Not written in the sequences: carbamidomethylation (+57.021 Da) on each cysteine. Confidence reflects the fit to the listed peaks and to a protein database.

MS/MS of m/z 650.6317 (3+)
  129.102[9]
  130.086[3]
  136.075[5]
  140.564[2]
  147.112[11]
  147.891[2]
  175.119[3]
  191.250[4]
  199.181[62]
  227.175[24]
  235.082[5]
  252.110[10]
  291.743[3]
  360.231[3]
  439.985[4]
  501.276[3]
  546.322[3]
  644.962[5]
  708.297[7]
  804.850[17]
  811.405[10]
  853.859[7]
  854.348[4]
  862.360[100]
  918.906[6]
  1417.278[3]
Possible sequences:
- IIDSDTNNHESGSGYNVK, 0.90
Elemental formula: C80H124N24O33 | Monoisotopic mass: 1948.8763 Da | Precursor error: -1.5 ppm | Backbone bonds with an ion: 6 of 17 | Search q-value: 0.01 | Taxon: Dictyostelium discoideum | Measured neutral mass: 1948.873 Da
Fragment annotation:
129.102  y1-H2O
130.086  y1-NH3
136.075  Y immonium
147.112  y1
199.181  a2
227.175  b2
252.110  int(NH)
360.231  y3
644.962  precursor-NH3³⁺
804.850  y15²⁺
811.405  y8
853.859  y16-NH3²⁺
862.360  y16²⁺
918.906  y17²⁺

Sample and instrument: The sample is from Dictyostelium discoideum. Experimental condition: strain: AX3; genotype: wild type; treatment: immunoprecipitation with anti-O-Ser-fucose antibody; extract: anti-FOS immunoprecipitate. Protein cleavage by trypsin. Fragmentation by HCD; spectra measured on Q Exactive Plus.